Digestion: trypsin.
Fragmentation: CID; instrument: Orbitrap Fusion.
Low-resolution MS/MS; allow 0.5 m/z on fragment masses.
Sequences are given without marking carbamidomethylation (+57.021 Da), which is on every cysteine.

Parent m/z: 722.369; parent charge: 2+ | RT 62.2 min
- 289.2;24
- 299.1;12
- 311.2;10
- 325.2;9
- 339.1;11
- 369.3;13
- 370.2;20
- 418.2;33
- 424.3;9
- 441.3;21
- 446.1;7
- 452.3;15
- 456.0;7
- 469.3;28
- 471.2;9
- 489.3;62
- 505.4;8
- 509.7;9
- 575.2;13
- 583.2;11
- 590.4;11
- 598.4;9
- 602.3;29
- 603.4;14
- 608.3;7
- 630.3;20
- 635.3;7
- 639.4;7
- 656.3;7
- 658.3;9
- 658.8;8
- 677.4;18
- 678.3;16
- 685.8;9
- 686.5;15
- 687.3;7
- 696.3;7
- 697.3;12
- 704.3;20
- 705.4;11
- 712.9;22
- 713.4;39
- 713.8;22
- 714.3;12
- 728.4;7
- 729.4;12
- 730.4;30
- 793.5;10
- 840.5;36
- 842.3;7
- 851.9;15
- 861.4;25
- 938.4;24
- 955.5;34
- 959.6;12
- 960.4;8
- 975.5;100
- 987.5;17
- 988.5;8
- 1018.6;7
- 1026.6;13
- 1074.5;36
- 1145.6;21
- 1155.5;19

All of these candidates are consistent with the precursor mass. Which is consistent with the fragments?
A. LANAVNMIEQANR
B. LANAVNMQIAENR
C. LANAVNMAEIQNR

Option: B; peptide: LANAVNMQIAENR. Tally of matched b and y ions: 13 for A, 19 for B and 13 for C.

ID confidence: confident, 99%
Explained peaks:
ion	m/z
y2 +NR	289.2
y3 +E	418.2
y4 +A	489.3
y5 +I	602.3
y6 +Q	730.4
y7 +M	861.4
y8 +N	975.5
y9 +V	1074.5
y10 +A	1145.6
y11++ +N	630.3
b3 +LAN	299.1
b4 +A	370.2
b5 +V	469.3
b6 +N	583.2
b8 +MQ	842.3
b9 +I	955.5
b10 +A	1026.6
b11 +E	1155.5
b5-NH3	452.3
b7-H2O	696.3
b7-NH3	697.3
b9-NH3	938.4
a5	441.3
parent-H2O++	713.4
y5 M+1	603.4